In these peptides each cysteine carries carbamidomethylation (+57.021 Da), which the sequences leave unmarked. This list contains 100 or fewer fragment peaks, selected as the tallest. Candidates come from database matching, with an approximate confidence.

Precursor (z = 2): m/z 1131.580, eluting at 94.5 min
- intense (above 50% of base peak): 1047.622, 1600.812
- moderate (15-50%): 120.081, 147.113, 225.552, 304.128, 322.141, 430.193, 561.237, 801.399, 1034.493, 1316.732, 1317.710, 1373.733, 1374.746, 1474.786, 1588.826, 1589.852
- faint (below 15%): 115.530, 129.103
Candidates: {"SGVADMINTGPGN(+0.98)GGAITGALFLK": "very likely"}
Mods: deamidation on N13 | Monoisotopic mass: 2261.1362 Da | Matched intensity: 53% | Bonds covered: 8 of 23 | Taxon: Solanum lycopersicum | Precursor neutral mass: 2261.145 Da | Stretches of unproven order: S1-D5, P11-N13, G14-L23
Marked peaks: 147.11 y1, 1047.62 y11, 1316.73 y14, 1373.73 y15, 1474.79 y16, 1588.83 y17, 430.19 b5, 561.24 b6, 129.10 y1-H2O, 120.08 imm(F), 1374.75 y15 M+1

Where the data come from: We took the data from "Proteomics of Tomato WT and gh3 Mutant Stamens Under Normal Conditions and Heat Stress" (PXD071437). The material is from Solanum lycopersicum. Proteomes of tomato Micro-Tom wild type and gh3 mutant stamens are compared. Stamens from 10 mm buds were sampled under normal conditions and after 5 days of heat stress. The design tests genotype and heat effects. Sample details: strain: Micro-Tom; material: stamens from 10 mm floral buds. Digestion enzyme: trypsin. Measurements were performed with Q Exactive as the instrument.